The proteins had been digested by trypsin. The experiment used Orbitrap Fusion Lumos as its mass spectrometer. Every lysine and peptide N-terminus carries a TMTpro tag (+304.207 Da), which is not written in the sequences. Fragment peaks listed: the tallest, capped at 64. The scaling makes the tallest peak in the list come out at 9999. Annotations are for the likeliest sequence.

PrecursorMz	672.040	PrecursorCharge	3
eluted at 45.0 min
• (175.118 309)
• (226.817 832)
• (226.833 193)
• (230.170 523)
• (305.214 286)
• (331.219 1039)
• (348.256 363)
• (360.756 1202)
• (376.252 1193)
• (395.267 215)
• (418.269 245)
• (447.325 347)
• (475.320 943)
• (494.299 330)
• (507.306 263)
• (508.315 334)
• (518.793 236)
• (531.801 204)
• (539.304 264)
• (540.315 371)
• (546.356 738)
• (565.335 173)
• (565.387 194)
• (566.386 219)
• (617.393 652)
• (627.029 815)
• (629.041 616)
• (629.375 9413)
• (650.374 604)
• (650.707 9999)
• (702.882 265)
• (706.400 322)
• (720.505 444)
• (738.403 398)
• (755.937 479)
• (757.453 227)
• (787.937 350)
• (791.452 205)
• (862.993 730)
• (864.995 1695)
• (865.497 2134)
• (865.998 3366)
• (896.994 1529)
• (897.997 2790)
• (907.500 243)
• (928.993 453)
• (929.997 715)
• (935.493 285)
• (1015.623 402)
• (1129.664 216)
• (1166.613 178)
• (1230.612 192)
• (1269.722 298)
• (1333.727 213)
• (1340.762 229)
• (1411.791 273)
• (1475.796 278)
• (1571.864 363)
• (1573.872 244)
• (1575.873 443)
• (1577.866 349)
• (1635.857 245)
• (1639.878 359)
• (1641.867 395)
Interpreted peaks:
y1: 175.118
tag ion: 305.214
a1: 348.256
y3^2: 360.756
b1: 376.252
y4^2: 418.269
a2: 447.325
b2: 475.320
y6-CH4SO^2: 508.315
y6-NH3^2: 531.801
y6^2: 540.315
b3: 546.356
b4: 617.393
precursor-CH4SO^3: 650.707
y3: 720.505
b6-CH4SO: 757.453
a7: 907.500
b7: 935.493
y6-CH4SO: 1015.623
y7-CH4SO: 1129.664
b10-CH4SO: 1230.612
y9-CH4SO: 1333.727
y11-CH4SO: 1475.796
Putative peptide: AVAAGM[Oxidation]NPM[Oxidation]DLKR (probable, 90%)
Molecular formula: C73[13C]14H150N20[15N]4O25S2; Calculated monoisotopic mass: 2013.0996 Da; Matched intensity: 36%; Bond coverage: 8 of 12; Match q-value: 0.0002; Measured neutral mass: 2013.098 Da